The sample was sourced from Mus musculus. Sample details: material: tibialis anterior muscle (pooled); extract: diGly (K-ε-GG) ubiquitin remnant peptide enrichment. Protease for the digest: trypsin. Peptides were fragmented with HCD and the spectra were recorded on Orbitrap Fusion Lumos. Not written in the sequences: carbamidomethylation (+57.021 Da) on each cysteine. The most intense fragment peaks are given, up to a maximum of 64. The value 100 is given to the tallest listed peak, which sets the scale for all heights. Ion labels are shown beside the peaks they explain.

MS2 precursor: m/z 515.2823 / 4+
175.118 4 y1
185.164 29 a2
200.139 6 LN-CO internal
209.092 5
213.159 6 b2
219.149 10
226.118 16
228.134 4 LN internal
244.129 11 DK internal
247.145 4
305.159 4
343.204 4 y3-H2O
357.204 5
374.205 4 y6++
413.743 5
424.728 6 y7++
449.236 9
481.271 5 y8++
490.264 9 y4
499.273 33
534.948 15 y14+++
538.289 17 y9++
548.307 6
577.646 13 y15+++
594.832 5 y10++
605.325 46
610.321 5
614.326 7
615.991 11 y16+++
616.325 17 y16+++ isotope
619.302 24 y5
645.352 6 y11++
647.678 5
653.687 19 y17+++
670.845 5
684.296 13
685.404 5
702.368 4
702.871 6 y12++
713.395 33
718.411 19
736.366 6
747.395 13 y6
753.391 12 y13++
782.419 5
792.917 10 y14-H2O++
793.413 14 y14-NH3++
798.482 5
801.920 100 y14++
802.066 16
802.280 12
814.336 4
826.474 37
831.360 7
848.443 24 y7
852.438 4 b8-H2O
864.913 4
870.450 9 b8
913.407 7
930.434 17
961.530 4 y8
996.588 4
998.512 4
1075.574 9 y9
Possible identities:
- VIDKPTDTLNITKEEVSR [confident, 99%]
PTMs: none; Share of listed intensity explained: 53%; Bonds covered: 15 of 17; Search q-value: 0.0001; From protein: Titin (Ttn, A2ASS6); Taxon: Mus musculus; Neutral mass: 2057.100 Da